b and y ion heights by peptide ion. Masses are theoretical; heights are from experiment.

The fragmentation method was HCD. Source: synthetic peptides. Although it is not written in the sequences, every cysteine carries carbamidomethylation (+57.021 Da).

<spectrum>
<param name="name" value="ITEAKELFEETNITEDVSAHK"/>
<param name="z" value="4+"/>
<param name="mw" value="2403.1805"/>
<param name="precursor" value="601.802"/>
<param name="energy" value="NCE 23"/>
<mz>147.113 215.139 415.219 442.241 443.717 531.279 540.590 557.280 646.324 656.336 672.326 687.676 703.346 730.690 736.847 759.888 764.373 785.379 810.381 886.427</mz>
<h>19 46 5 9 13 6 6 13 6 20 15 13 16 70 17 9 100 26 13 34</h>
<assignment>"y1" "b2" "b4" "y4" "y8^2" "b9^2" "y14^3" "y10^2" "b11^2" "y6" "y12^2" "y18^3" "b12^2" "y19^3" "y13^2" "b13^2" "y20^3" "y7" "y14^2" "y8"</assignment>
</spectrum>

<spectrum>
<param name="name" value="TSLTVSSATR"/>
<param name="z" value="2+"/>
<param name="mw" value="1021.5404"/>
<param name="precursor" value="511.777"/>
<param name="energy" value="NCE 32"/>
<mz>175.119 189.087 276.167 302.171 347.204 403.219 434.236 502.287 521.268 620.336 721.384 834.468 921.500</mz>
<h>7 24 2 7 6 6 18 1 67 58 100 36 8</h>
<assignment>"y1" "b2" "y2" "b3" "y3" "b4" "y4" "b5" "y5" "y6" "y7" "y8" "y9"</assignment>
</spectrum>

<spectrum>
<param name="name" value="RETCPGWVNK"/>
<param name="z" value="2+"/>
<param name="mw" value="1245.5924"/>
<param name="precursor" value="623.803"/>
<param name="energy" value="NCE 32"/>
<mz>147.113 261.156 286.151 322.645 351.155 360.224 387.199 444.195 493.729 546.303 547.229 550.751 603.325 644.282 700.378 701.304 887.383 961.456 986.451 1090.499 1100.494</mz>
<h>34 100 5 5 8 31 5 21 4 5 43 2 2 3 14 82 91 2 76 2 29</h>
<assignment>"y1" "y2" "b2" "b5^2" "b6^2" "y3" "b3" "b7^2" "b8^2" "y4" "b4" "b9^2" "y5" "b5" "y6" "b6" "b7" "y8" "b8" "y9" "b9"</assignment>
</spectrum>

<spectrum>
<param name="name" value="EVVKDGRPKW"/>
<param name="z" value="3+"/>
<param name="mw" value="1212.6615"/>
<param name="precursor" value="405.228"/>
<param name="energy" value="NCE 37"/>
<mz>205.097 229.118 322.187 333.192 379.701 392.719 430.245 441.246 443.748 493.283 505.293 542.817 586.346 643.367 758.394 886.489 985.558</mz>
<h>25 16 25 15 9 1 11 3 47 8 11 1 2 45 100 15 1</h>
<assignment>"y1" "b2" "y5^2" "y2" "y6^2" "b7^2" "y3" "b8^2" "y7^2" "y8^2" "b9^2" "y9^2" "y4" "y5" "y6" "y7" "y8"</assignment>
</spectrum>

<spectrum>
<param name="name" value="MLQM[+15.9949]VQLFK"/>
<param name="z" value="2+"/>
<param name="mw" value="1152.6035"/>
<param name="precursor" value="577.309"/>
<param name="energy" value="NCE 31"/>
<mz>147.113 245.132 294.181 373.190 407.265 455.247 511.789 520.226 535.324 619.294 634.392 747.353 781.428 909.486 1022.570</mz>
<h>41 47 49 21 38 24 19 10 39 8 49 3 78 100 31</h>
<assignment>"y1" "b2" "y2" "b3" "y3" "y7^2" "y8^2" "b4" "y4" "b5" "y5" "b6" "y6" "y7" "y8"</assignment>
</spectrum>

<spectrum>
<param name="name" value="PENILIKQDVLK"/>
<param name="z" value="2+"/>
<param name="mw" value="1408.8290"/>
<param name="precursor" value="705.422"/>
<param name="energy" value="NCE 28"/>
<mz>147.113 227.103 260.197 341.146 359.265 454.230 474.292 478.811 526.293 535.353 567.314 575.827 592.374 602.351 632.369 656.895 680.398 730.446 808.493 843.530 936.551 956.614 1051.578 1069.698 1150.647 1183.741 1263.731 1312.783</mz>
<h>42 41 38 86 29 79 12 3 12 2 68 8 74 29 4 31 49 80 6 84 4 100 22 20 24 29 20 7</h>
<assignment>"y1" "b2" "y2" "b3" "y3" "b4" "y4" "y8^2" "b9^2" "y9^2" "b5" "b10^2" "y10^2" "y5" "b11^2" "y11^2" "b6" "y6" "b7" "y7" "b8" "y8" "b9" "y9" "b10" "y10" "b11" "y11"</assignment>
</spectrum>

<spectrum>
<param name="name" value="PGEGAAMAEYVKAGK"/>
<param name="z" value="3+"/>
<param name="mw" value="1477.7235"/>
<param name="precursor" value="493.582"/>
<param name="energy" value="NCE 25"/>
<mz>147.113 155.081 204.134 275.171 284.124 333.203 397.724 403.266 412.183 433.243 483.220 498.763 502.335 534.281 598.311 614.260 662.832 665.398 685.297 691.343 794.441 814.340 865.478</mz>
<h>48 28 11 28 40 25 18 38 27 41 79 15 60 26 48 52 31 71 35 100 57 21 31</h>
<assignment>"y1" "b2" "y2" "y3" "b3" "y6^2" "y7^2" "y4" "b5" "y8^2" "b6" "y9^2" "y5" "y10^2" "y12^2" "b7" "y13^2" "y6" "b8" "y14^2" "y7" "b9" "y8"</assignment>
</spectrum>

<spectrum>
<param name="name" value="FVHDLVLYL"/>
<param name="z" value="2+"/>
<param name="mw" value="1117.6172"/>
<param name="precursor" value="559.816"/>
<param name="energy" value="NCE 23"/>
<mz>132.102 295.165 356.195 384.203 408.249 412.737 494.269 499.230 507.318 612.314 711.382 824.466 872.488 987.530</mz>
<h>24 59 1 1 4 7 10 2 1 8 40 100 1 38</h>
<assignment>"y1" "y2" "b6^2" "b3" "y3" "b7^2" "b8^2" "b4" "y4" "b5" "b6" "b7" "y7" "b8"</assignment>
</spectrum>

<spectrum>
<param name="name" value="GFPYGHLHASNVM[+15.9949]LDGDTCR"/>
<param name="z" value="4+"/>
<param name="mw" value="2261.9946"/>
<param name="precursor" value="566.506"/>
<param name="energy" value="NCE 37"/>
<mz>175.119 205.097 335.150 436.197 551.224 591.278 608.246 640.812 714.330 723.273 836.357 983.392</mz>
<h>22 14 8 70 9 17 100 4 8 72 48 3</h>
<assignment>"y1" "b2" "y2" "y3" "y4" "b11^2" "y5" "b12^2" "b13^2" "y6" "y7" "y8"</assignment>
</spectrum>

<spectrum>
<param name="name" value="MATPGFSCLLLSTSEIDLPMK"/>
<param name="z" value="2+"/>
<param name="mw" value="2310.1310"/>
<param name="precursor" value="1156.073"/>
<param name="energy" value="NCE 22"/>
<mz>304.133 375.206 488.290 603.317 605.275 692.307 845.444 932.476 965.422 1004.510 1033.523 1055.034 1078.506 1090.552 1120.555 1191.590 1233.640 1278.622 1346.724 1379.670 1459.808 1619.838 1706.870 1823.855 1936.939</mz>
<h>4 21 7 6 4 2 2 5 2 100 6 21 8 3 23 10 15 2 9 2 2 3 7 2 4</h>
<assignment>"b3" "y3" "y4" "y5" "b6" "b7" "y7" "y8" "b9" "y18^2" "y9" "y19^2" "b10" "y20^2" "y10" "b11" "y11" "b12" "y12" "b13" "y13" "y14" "y15" "b17" "b18"</assignment>
</spectrum>

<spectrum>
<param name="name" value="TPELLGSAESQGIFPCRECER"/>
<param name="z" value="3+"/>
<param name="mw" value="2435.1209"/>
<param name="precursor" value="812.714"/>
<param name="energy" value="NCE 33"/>
<mz>175.119 199.108 304.162 328.150 441.234 464.192 503.713 554.318 577.247 593.235 662.300 726.330 769.846 834.367 869.885 913.401 941.912 998.454 1054.996 1119.518 1168.044</mz>
<h>12 22 1 27 13 3 2 1 3 1 5 3 21 7 11 19 100 65 28 19 2</h>
<assignment>"y1" "b2" "y2" "b3" "b4" "y3" "y7^2" "b5" "y8^2" "y4" "y10^2" "y11^2" "y12^2" "y13^2" "y14^2" "y15^2" "y16^2" "y17^2" "y18^2" "y19^2" "y20^2"</assignment>
</spectrum>

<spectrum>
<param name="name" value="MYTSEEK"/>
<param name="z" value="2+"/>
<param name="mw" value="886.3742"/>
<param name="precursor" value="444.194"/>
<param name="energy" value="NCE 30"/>
<mz>147.113 276.155 295.111 378.674 396.159 405.198 492.230 593.278 756.341</mz>
<h>13 23 12 1 1 6 26 100 74</h>
<assignment>"y1" "y2" "b2" "y6^2" "b3" "y3" "y4" "y5" "y6"</assignment>
</spectrum>